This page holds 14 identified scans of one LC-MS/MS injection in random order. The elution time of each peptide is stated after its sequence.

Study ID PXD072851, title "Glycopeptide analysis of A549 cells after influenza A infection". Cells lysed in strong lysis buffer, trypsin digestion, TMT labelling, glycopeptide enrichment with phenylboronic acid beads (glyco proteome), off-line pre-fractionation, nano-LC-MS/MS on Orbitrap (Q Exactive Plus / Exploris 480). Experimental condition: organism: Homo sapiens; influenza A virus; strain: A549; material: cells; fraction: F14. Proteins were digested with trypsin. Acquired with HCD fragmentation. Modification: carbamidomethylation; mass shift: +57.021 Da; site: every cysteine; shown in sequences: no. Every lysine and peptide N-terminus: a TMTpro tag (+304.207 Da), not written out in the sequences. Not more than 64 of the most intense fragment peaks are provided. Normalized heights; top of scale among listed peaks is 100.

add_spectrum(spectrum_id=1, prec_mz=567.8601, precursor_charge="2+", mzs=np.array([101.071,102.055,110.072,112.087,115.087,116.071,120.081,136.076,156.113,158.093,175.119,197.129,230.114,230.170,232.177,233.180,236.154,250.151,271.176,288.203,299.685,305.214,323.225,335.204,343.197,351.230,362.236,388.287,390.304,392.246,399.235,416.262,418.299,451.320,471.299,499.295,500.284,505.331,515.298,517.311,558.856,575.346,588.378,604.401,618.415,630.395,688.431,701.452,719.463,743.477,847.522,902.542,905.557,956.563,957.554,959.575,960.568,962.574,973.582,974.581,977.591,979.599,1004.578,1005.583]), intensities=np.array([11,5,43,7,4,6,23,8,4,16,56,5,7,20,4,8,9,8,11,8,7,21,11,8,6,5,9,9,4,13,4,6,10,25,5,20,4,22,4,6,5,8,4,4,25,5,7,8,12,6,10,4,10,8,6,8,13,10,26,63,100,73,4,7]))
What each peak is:
  175.119 y1 +R
  288.203 y2 +L
  416.262 y3 +Q
  517.311 y4 +T
  630.395 y5 +L
  743.477 y6 +L
  392.246 b1 +S
  505.331 b2 +L
  618.415 b3 +L
  719.463 b4 +T
  847.522 b5 +Q
  158.093 y1-NH3
  271.176 y2-NH3
  399.235 y3-NH3
  499.295 y4-H2O
  500.284 y4-NH3
  250.151 y4-H2O^2
  701.452 b4-H2O
  558.856 precursor-H2O^2
  343.197 internal LTQ
  101.071 immonium Q
  112.087 immonium R-NH3
  305.214 cleaved tag
Possible peptides:
1. SLLTQLR 99%
Elution time: 66.6 minutes

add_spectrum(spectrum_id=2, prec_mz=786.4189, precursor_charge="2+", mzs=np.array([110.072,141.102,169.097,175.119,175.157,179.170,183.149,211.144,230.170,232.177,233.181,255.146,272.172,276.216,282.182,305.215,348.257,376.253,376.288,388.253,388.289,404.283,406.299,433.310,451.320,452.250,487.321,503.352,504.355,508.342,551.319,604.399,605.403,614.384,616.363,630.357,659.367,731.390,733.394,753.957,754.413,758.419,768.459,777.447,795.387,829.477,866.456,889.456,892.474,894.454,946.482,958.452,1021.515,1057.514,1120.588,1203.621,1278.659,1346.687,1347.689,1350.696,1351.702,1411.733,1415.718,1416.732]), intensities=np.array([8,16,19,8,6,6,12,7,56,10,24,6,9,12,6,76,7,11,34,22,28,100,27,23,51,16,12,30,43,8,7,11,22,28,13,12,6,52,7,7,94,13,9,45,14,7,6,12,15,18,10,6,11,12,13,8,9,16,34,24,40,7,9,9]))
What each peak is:
  451.320 y1 +K
  614.384 y2 +Y
  777.447 y3 +Y
  892.474 y4 +D
  1021.515 y5 +E
  1120.588 y6 +V
  452.250 b1 +M(ox)
  551.319 b2 +V
  795.387 b4 +ED
  958.452 b5 +Y
  433.310 y1-H2O
  487.321 b2-CH4SO
  616.363 b3-CH4SO
  731.390 b4-CH4SO
  894.454 b5-CH4SO
  1057.514 b6-CH4SO
  305.215 cleaved tag
Possible peptides:
1. M(ox)VEDYYK 99%
Elution time: 48.1 minutes

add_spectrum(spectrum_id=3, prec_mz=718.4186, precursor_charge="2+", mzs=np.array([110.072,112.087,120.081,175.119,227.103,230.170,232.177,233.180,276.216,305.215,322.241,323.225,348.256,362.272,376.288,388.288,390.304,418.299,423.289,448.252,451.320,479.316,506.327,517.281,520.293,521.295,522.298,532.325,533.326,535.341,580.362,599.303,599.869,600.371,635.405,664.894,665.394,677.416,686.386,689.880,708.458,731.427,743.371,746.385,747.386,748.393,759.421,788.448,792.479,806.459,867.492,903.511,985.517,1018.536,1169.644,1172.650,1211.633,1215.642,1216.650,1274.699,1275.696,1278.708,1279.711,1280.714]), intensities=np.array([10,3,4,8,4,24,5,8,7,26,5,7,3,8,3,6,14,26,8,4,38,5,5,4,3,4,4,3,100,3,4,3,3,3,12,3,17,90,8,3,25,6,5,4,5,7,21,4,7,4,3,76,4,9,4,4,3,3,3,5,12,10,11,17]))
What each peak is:
  451.320 y1 +K
  580.362 y2 +E
  677.416 y3 +P
  806.459 y4 +E
  903.511 y5 +P
  1018.536 y6 +D
  418.299 b1 +L
  533.326 b2 +D
  759.421 b4 +PE
  985.517 b6 +PE
  788.448 y4-H2O
  390.304 a1
  731.427 a4
  227.103 internal PE
  305.215 cleaved tag
Possible peptides:
1. LDPEPEK 99%
Elution time: 44.6 minutes

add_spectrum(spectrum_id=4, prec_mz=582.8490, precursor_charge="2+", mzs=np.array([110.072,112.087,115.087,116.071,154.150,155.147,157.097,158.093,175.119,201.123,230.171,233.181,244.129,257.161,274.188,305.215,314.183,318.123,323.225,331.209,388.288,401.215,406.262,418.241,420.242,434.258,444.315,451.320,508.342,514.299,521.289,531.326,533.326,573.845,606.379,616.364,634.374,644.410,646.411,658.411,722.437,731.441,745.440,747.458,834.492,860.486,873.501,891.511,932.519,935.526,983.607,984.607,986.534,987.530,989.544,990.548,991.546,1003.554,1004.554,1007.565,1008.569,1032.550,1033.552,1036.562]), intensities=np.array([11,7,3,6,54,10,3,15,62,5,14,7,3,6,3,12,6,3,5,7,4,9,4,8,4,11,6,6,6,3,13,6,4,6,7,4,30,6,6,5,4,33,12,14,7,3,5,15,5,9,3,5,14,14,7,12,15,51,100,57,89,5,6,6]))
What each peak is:
  175.119 y1 +R
  274.188 y2 +V
  331.209 y3 +G
  418.241 y4 +S
  531.326 y5 +L
  644.410 y6 +L
  731.441 y7 +S
  434.258 b1 +E
  521.289 b2 +S
  634.374 b3 +L
  747.458 b4 +L
  834.492 b5 +S
  891.511 b6 +G
  158.093 y1-NH3
  257.161 y2-NH3
  314.183 y3-NH3
  401.215 y4-NH3
  514.299 y5-NH3
  616.364 b3-H2O
  873.501 b6-H2O
  406.262 a1
  606.379 a3
  573.845 precursor-H2O^2
  244.129 internal SGV
  112.087 immonium R-NH3
  305.215 cleaved tag
Possible peptides:
1. ESLLSGVR 99%
Elution time: 55.2 minutes

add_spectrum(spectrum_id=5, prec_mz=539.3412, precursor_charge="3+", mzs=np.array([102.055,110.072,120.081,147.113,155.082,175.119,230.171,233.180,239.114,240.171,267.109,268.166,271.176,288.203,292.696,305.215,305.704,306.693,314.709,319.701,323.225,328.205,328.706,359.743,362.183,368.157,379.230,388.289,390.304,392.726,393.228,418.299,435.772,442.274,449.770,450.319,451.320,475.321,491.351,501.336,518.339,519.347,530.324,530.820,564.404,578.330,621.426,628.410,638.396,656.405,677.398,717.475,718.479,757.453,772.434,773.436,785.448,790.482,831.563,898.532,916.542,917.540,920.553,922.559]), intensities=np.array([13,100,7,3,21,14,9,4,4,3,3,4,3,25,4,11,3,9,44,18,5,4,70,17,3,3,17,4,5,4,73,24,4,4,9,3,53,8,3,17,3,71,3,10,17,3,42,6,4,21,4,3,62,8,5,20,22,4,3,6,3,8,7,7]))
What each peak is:
  451.320 y1 +K
  564.404 y2 +I
  621.426 y3 +G
  718.479 y4 +P
  359.743 y4^2
  831.563 y5 +L
  418.299 b1 +L
  519.347 b2 +T
  656.405 b3 +H
  328.706 b3^2
  785.448 b4 +E
  393.228 b4^2
  898.532 b5 +L
  449.770 b5^2
  501.336 b2-H2O
  638.396 b3-H2O
  319.701 b3-H2O^2
  390.304 a1
  491.351 a2
  628.410 a3
  757.453 a4
  155.082 internal PG
  239.114 internal TH
  267.109 internal HE
  268.166 internal LPG
  368.157 internal THE
  102.055 immonium E
  110.072 immonium H
  305.215 cleaved tag
Possible peptides:
1. LTHELPGIK 99%
Elution time: 66.0 minutes

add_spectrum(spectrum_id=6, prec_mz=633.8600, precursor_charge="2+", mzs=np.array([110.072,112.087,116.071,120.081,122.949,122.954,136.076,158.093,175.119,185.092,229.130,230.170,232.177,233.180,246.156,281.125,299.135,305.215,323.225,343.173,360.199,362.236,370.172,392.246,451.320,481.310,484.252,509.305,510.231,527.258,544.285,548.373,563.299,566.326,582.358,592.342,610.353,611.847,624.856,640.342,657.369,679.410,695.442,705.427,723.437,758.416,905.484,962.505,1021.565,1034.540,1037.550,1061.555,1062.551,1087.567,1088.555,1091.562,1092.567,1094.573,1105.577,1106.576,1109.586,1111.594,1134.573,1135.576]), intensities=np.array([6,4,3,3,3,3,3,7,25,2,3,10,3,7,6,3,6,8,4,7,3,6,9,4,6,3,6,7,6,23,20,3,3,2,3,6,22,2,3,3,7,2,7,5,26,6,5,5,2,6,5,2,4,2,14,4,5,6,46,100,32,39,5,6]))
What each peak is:
  175.119 y1 +R
  246.156 y2 +A
  360.199 y3 +N
  544.285 y5 +PS
  657.369 y6 +L
  758.416 y7 +T
  905.484 y8 +F
  362.236 b1 +G
  509.305 b2 +F
  610.353 b3 +T
  723.437 b4 +L
  1021.565 b7 +PSN
  158.093 y1-NH3
  229.130 y2-NH3
  343.173 y3-NH3
  527.258 y5-NH3
  640.342 y6-NH3
  592.342 b3-H2O
  705.427 b4-H2O
  481.310 a2
  582.358 a3
  695.442 a4
  624.856 precursor-H2O^2
  281.125 internal PSN-H2O
  299.135 internal PSN
  370.172 internal PSNA
  112.087 immonium R-NH3
  120.081 immonium F
  305.215 cleaved tag
Possible peptides:
1. GFTLPSNAR 99%
Elution time: 52.1 minutes

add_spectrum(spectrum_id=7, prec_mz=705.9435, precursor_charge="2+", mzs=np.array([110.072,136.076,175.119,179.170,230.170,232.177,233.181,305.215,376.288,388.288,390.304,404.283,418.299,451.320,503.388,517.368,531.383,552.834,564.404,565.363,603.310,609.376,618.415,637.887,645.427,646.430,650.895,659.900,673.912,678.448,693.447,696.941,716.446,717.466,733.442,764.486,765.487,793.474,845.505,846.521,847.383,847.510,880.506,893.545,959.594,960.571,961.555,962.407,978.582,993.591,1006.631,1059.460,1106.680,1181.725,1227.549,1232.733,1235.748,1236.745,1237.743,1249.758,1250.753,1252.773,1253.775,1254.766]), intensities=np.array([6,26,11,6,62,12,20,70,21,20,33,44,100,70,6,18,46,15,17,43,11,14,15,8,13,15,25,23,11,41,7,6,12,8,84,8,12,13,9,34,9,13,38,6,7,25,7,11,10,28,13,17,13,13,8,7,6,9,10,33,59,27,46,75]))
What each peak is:
  451.320 y1 +K
  565.363 y2 +N
  678.448 y3 +I
  793.474 y4 +D
  880.506 y5 +S
  993.591 y6 +I
  418.299 b1 +L
  531.383 b2 +I
  618.415 b3 +S
  733.442 b4 +D
  846.521 b5 +I
  960.571 b6 +N
  390.304 a1
  503.388 a2
  696.941 precursor-H2O^2
  305.215 cleaved tag
Possible peptides:
1. LISDINK 99%
Further peaks fit a co-eluting peptide: VLQAELK (2+, m/z 704.95): b2 517.368, y2 564.404, b3 645.427, y3 693.447, y4 764.486, b5 845.505
Elution time: 69.7 minutes

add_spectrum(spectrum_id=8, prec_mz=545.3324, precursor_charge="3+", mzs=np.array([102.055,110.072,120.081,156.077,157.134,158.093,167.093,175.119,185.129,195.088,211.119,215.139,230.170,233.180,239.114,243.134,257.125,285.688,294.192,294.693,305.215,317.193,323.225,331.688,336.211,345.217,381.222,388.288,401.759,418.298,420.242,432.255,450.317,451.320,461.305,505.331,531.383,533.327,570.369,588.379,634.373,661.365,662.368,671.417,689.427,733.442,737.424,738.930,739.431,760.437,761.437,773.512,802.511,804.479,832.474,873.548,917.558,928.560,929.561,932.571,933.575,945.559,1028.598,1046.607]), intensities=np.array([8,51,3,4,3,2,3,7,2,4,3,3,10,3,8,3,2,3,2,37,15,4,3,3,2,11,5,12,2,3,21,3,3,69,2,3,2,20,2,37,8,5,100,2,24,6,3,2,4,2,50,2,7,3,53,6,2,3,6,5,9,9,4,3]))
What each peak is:
  451.320 y1 +K
  588.379 y2 +H
  294.693 y2^2
  689.427 y3 +T
  345.217 y3^2
  802.511 y4 +L
  401.759 y4^2
  873.548 y5 +A
  420.242 b1 +D
  533.327 b2 +L
  662.368 b3 +E
  761.437 b4 +V
  832.474 b5 +A
  945.559 b6 +L
  1046.607 b7 +T
  570.369 y2-H2O
  671.417 y3-H2O
  336.211 y3-H2O^2
  1028.598 b7-H2O
  505.331 a2
  634.373 a3
  733.442 a4
  804.479 a5
  917.558 a6
  157.134 internal AL-CO
  185.129 internal AL
  211.119 internal TH-CO
  215.139 internal LT
  239.114 internal TH
  243.134 internal LE
  102.055 immonium E
  110.072 immonium H
  305.215 cleaved tag
Possible peptides:
1. DLEVALTHK 99%
Elution time: 66.2 minutes

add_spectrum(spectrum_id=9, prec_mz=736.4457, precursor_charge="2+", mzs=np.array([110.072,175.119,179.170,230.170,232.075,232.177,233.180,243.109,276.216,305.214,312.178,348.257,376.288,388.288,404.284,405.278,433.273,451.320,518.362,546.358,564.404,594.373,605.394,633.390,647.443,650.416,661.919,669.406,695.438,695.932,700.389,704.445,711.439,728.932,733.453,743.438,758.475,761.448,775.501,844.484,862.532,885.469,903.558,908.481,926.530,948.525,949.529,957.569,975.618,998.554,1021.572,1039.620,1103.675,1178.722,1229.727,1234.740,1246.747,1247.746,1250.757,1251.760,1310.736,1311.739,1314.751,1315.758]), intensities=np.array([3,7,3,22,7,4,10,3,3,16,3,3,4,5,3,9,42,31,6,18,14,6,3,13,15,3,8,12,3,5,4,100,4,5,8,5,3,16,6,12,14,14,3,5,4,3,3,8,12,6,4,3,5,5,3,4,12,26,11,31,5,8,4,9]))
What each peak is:
  451.320 y1 +K
  564.404 y2 +L
  711.439 y3 +M(ox)
  926.530 y5 +SQ
  1039.620 y6 +L
  433.273 b1 +Q
  546.358 b2 +L
  633.390 b3 +S
  761.448 b4 +Q
  908.481 b5 +M(ox)
  1021.572 b6 +L
  647.443 y3-CH4SO
  775.501 y4-CH4SO
  862.532 y5-CH4SO
  975.618 y6-CH4SO
  743.438 b4-H2O
  844.484 b5-CH4SO
  957.569 b6-CH4SO
  405.278 a1
  518.362 a2
  605.394 a3
  733.453 a4
  704.445 precursor-CH4SO^2
  305.214 cleaved tag
Possible peptides:
1. QLSQM(ox)LK 99%
Elution time: 45.3 minutes

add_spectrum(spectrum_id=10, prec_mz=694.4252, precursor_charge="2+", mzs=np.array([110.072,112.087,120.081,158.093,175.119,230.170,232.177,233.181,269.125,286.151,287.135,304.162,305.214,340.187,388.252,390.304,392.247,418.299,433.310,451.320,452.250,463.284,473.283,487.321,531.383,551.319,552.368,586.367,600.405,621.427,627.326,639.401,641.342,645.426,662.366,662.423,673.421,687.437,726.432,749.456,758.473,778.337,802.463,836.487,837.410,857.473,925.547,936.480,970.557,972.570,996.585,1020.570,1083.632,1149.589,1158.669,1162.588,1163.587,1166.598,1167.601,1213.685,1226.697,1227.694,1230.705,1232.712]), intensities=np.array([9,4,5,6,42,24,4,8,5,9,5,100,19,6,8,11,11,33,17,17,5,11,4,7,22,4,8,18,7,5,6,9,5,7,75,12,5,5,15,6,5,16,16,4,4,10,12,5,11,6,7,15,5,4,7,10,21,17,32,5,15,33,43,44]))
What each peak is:
  451.320 y1 +K
  552.368 y2 +T
  639.401 y3 +S
  726.432 y4 +S
  857.473 y5 +M
  970.557 y6 +L
  418.299 b1 +L
  531.383 b2 +L
  662.423 b3 +M
  749.456 b4 +S
  836.487 b5 +S
  433.310 y1-H2O
  390.304 a1
  305.214 cleaved tag
Possible peptides:
1. LLMSSTK 99%
Elution time: 64.2 minutes

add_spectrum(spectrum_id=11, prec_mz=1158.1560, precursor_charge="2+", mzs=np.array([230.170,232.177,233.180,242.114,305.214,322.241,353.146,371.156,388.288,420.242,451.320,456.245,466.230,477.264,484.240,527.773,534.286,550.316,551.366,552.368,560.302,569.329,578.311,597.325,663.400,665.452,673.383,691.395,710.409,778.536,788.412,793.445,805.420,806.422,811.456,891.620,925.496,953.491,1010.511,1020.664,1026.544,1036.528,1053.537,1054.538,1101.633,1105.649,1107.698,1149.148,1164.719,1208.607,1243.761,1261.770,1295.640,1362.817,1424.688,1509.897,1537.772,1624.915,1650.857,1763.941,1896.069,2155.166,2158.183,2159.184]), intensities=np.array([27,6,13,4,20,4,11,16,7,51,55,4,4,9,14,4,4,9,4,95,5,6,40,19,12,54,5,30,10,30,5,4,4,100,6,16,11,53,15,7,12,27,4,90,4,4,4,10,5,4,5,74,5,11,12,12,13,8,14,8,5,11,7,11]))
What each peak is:
  451.320 y1 +K
  552.368 y2 +T
  665.452 y3 +I
  778.536 y4 +L
  891.620 y5 +L
  1020.664 y6 +E
  1107.698 y7 +S
  1164.719 y8 +G
  1261.770 y9 +P
  1362.817 y10 +T
  1509.897 y11 +F
  1624.915 y12 +D
  1896.069 y15 +GTI
  420.242 b1 +D
  477.264 b2 +G
  578.311 b3 +T
  691.395 b4 +I
  806.422 b5 +D
  953.491 b6 +F
  1054.538 b7 +T
  1208.607 b9 +PG
  1295.640 b10 +S
  1424.688 b11 +E
  1537.772 b12 +L
  1650.857 b13 +L
  1763.941 b14 +I
  1243.761 y9-H2O
  560.302 b3-H2O
  673.383 b4-H2O
  788.412 b5-H2O
  1036.528 b7-H2O
  550.316 a3
  663.400 a4
  925.496 a6
  1026.544 a7
  1149.148 precursor-H2O^2
  242.114 internal PGS
  371.156 internal PGSE
  484.240 internal PGSEL
  597.325 internal PGSELL
  305.214 cleaved tag
Possible peptides:
1. DGTIDFTPGSELLITK 99%
Elution time: 107.2 minutes

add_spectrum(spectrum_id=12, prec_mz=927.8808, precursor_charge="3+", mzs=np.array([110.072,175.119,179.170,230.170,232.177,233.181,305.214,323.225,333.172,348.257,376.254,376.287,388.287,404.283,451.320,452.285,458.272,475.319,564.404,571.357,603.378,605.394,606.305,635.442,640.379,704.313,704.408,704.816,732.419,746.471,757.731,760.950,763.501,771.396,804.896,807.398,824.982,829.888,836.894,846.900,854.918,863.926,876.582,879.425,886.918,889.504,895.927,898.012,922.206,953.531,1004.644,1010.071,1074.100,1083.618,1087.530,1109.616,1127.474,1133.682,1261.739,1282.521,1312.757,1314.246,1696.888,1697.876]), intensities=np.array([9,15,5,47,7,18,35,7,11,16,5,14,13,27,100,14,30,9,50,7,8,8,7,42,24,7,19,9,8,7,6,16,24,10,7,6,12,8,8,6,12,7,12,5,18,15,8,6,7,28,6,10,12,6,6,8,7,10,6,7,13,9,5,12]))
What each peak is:
  451.320 y1 +K
  564.404 y2 +L
  635.442 y3 +A
  763.501 y4 +Q
  876.582 y5 +L
  1004.644 y6 +Q
  1133.682 y7 +E
  1261.739 y8 +Q
  404.283 b1 +V
  475.319 b2 +A
  603.378 b3 +Q
  732.419 b4 +E
  640.379 b6^2 +KD
  704.408 b7^2 +Q
  760.950 b8^2 +L
  824.982 b9^2 +Q
  889.504 b10^2 +E
  953.531 b11^2 +Q
  1010.071 b12^2 +L
  1074.100 b13^2 +Q
  1109.616 b14^2 +A
  746.471 y4-NH3
  376.287 a1
  922.206 precursor-NH3^3
  305.214 cleaved tag
Possible peptides:
1. VAQEKDQLQEQLQALK 99%
Elution time: 95.9 minutes

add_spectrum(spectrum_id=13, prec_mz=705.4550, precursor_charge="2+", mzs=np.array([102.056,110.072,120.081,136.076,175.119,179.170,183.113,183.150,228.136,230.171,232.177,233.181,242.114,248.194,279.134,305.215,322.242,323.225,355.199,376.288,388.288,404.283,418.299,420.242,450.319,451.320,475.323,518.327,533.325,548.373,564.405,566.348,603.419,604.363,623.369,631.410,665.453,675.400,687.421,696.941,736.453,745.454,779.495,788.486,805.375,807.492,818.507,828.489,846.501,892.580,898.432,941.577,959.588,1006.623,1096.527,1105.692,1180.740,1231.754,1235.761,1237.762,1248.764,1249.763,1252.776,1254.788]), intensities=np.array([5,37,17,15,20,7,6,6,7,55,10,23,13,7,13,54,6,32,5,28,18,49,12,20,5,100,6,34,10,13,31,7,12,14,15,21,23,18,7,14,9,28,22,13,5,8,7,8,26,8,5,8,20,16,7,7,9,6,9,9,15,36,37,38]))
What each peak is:
  451.320 y1 +K
  564.405 y2 +I
  665.453 y3 +T
  779.495 y4 +N
  892.580 y5 +L
  1006.623 y6 +N
  404.283 b1 +V
  518.327 b2 +N
  631.410 b3 +L
  745.454 b4 +N
  846.501 b5 +T
  959.588 b6 +I
  828.489 b5-H2O
  941.577 b6-H2O
  376.288 a1
  603.419 a3
  818.507 a5
  696.941 precursor-NH3^2
  305.215 cleaved tag
Possible peptides:
1. VNLNTIK 99%
Further peaks fit a co-eluting peptide: DLAALGDK (2+, m/z 705.93): b2 533.325, y2 566.348, b3 604.363, y3 623.369, b4 675.400, y4 736.453, b5 788.486, y5 807.492
Elution time: 65.9 minutes

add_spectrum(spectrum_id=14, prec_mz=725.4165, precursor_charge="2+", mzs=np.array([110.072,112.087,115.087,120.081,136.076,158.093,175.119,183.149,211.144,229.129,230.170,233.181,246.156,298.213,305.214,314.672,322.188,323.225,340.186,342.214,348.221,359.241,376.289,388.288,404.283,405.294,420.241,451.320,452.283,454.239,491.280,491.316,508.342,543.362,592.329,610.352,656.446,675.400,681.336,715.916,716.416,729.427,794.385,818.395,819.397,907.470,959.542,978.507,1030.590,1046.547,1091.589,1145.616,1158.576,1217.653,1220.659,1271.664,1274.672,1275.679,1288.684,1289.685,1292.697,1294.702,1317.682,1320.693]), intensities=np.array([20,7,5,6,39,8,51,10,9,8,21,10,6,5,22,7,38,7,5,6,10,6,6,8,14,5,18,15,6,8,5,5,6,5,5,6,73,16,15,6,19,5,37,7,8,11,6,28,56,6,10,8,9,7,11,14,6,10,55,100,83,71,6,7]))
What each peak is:
  175.119 y1 +R
  246.156 y2 +A
  359.241 y3 +I
  543.362 y5 +AI
  656.446 y6 +L
  1030.590 y10
  420.241 b1 +D
  491.280 b2 +A
  592.329 b3 +T
  794.385 b5 +SD
  907.470 b6 +L
  978.507 b7 +A
  1091.589 b8 +I
  158.093 y1-NH3
  229.129 y2-NH3
  342.214 y3-NH3
  716.416 precursor-H2O^2
  298.213 internal LAI
  112.087 immonium R-NH3
  305.214 cleaved tag
Possible peptides:
1. DATSDLAIIAR 99%
Elution time: 69.9 minutes